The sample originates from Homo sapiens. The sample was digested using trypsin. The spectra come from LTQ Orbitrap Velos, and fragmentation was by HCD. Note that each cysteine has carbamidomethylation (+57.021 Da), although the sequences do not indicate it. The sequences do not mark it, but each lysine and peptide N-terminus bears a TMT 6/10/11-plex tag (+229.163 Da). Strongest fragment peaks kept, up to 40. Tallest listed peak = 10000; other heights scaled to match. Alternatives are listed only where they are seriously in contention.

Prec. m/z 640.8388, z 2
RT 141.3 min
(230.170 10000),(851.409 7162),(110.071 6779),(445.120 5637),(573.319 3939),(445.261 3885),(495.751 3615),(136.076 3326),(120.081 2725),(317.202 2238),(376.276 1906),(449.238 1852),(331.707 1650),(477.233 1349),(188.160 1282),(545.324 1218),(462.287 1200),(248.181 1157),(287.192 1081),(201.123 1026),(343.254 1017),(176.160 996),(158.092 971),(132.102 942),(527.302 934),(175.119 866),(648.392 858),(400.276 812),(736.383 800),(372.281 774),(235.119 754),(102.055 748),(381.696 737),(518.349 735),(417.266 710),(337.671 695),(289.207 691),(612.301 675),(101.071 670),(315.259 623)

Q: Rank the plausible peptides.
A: {"SQQYDLNAL": "99%"}

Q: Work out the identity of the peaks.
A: Imm-Q = 101.071; y1 = 132.102; Imm-Y = 136.076; intact tag = 230.170; a1 = 289.207; b1 = 317.202; a2 = 417.266; b2 = 445.261; a3 = 545.324; b3 = 573.319; b4 = 736.383; b5 = 851.409

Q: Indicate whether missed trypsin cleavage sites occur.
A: None present.

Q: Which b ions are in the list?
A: b1, b2, b3, b4 and b5.

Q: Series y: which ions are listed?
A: y1.

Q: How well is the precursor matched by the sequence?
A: Against the calculated m/z of 640.8378, the error is +1.5 ppm.